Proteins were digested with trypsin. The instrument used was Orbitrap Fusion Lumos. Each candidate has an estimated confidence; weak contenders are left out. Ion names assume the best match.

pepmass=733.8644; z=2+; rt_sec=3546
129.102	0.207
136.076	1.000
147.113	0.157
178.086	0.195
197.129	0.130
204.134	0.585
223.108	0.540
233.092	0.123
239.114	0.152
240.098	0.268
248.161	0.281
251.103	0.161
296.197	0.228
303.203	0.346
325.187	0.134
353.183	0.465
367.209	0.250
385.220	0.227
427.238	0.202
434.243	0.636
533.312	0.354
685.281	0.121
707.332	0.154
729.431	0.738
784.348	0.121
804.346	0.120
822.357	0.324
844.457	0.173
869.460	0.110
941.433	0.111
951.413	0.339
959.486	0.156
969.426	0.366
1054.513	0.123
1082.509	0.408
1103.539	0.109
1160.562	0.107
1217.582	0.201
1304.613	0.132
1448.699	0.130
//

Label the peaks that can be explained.
mz,ion
129.102,y1-H2O
147.113,y1
240.098,b2
248.161,y2
325.187,a3
353.183,b3
367.209,y3-H2O
385.220,y3
804.346,b7-H2O
822.357,b7
869.460,y7
941.433,a8
951.413,b8-H2O
969.426,b8
1054.513,a9
1082.509,b9

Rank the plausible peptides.
  (pyro)-QQLMNHSFIHTK	99%
Probable second peptide in the scan: YSGGGSDDPVVMVGK (2+), giving y2 204.134, b2 251.103, y3 303.203, y4 434.243, y5 533.312, y7 729.431, y8 844.457, y9 959.486, y11 1103.539, y12 1160.562, y13 1217.582, y14 1304.613